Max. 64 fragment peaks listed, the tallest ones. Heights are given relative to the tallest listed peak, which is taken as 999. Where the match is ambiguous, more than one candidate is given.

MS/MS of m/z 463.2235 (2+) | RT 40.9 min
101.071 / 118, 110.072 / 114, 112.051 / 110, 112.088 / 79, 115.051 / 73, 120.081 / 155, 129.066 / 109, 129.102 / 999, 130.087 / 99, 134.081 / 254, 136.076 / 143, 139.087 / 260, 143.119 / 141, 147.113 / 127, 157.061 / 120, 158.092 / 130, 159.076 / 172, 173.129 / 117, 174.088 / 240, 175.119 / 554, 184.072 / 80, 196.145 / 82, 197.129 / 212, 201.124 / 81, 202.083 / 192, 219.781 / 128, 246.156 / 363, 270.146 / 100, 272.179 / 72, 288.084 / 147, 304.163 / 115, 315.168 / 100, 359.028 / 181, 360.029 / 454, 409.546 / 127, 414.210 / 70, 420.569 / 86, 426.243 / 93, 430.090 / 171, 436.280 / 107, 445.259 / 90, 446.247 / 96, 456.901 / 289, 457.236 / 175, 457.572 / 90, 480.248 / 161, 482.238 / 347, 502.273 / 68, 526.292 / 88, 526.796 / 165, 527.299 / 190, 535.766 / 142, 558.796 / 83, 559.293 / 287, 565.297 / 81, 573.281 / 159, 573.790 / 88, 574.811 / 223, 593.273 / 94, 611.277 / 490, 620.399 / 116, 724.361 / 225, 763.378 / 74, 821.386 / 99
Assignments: 175.119 [y1] | 611.277 [y5] | 482.238 [y4] | 174.088 [a2] | 724.361 [y6] | 202.083 [b2] | 136.076 [imm. Y] | 158.092 [y1-NH3] | 315.168 [b3] | 593.273 [y5-H2O] | 184.072 [b2-H2O] | 112.088 [imm. R-NH3]
Match: NSLEGYSR
Assignment confidence: 0.99
Elemental formula: C38H60N12O15
Theoretical neutral mass: 924.4301 Da
Protein: Putative RNA-binding protein 15B (RBM15B, Q8NDT2)
Protein's organism: Homo sapiens
Neutral mass: 924.432 Da

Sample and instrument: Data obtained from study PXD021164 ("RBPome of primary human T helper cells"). The biological material was derived from Homo sapiens. Experimental condition: material: CD4+ T helper cells (TH0 culture); treatment: UV crosslinking; extract: oligo-dT RNA interactome capture eluate, RNase treated. Proteins were proteolysed with trypsin. The fragmentation method was HCD, and the measurements were made on Q Exactive HF.